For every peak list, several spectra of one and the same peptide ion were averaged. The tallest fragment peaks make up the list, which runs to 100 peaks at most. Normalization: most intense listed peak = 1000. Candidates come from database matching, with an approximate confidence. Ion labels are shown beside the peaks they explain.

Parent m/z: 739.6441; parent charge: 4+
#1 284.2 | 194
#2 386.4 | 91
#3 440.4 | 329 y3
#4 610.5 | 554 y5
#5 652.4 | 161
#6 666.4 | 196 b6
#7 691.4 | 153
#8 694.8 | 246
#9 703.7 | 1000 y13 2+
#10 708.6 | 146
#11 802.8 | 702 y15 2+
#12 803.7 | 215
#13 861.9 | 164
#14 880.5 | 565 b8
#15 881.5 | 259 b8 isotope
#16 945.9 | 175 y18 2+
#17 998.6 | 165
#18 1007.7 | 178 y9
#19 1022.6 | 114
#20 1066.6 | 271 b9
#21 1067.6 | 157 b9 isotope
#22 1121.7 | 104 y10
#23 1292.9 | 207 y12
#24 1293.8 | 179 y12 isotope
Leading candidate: DINHGETIWNTAVVIGNNGNIIGIHRK, probability 0.90
Mods: none | Matched intensity: 75%

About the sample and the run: The sample originates from Zea mays. The technique used to fragment the peptides was HCD. Fragment m/z values are accurate only to about 0.5.